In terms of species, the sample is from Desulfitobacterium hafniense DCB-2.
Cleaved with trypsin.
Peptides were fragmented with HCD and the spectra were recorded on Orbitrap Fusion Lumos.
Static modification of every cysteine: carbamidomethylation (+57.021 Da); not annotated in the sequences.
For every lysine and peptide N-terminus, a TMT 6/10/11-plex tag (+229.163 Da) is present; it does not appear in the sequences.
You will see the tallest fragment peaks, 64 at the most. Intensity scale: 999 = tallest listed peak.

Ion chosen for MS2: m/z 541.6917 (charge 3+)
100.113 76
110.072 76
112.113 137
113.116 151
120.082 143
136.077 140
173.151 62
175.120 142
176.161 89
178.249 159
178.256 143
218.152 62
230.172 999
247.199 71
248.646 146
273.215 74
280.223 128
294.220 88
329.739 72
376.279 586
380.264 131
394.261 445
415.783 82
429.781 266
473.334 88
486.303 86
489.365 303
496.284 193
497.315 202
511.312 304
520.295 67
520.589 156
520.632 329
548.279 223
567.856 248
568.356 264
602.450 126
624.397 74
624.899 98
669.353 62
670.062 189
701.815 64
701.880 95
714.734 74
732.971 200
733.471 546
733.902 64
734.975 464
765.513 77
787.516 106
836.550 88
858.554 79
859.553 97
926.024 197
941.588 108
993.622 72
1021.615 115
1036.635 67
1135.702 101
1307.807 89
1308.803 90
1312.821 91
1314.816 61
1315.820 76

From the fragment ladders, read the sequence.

The precursor has m/z 541.6917 and charge 3+, which gives a neutral mass of 1622.053 Da.

y-ion series, C-terminus onward, starting at 19.018 (water plus a proton):
y1 376.279: +357.261 = K(+229.16)
y2 489.365: +113.086 = L/I
y3 602.450: +113.085 = L/I
y4 765.513: +163.063 = Y
y5 836.550: +71.037 = A
y7 1036.635: +200.085 = a gap consistent with A + E
From the last y ion to the intact peptide (MH+): 586.43 = K(+229.16) with the terminal +229.16

b series | from N-terminus | start H+ (1.007):
b? 787.516: +786.509 = an unread stretch
b? 858.554: +71.038 = A
b? 1021.615: +163.061 = Y
Step from the final b ion to the whole peptide (MH+ - H2O): 583.43 = an unread stretch

From these steps alone: K<200.085>AYLLK. Any L could be I.

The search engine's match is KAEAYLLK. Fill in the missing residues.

AE weighs 200.080, for the gap of 200.085.
The whole peptide comes to 1622.038 Da, against 1622.053 measured.

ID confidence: 0.99
Peak identities: y1 (376.279), y2 (489.365), y3 (602.450), y4 (765.513), y5 (836.550), y7 (1036.635), b1++ (294.220), b2++ (329.739), b3 (787.516), b3++ (394.261), b4 (858.554), b4++ (429.781), b5 (1021.615), b5++ (511.312), b6++ (567.856), b7++ (624.397), a5 (993.622), imm. Y (136.077), whole tag (230.172), b6++ 13C (568.356), b7++ 13C (624.899)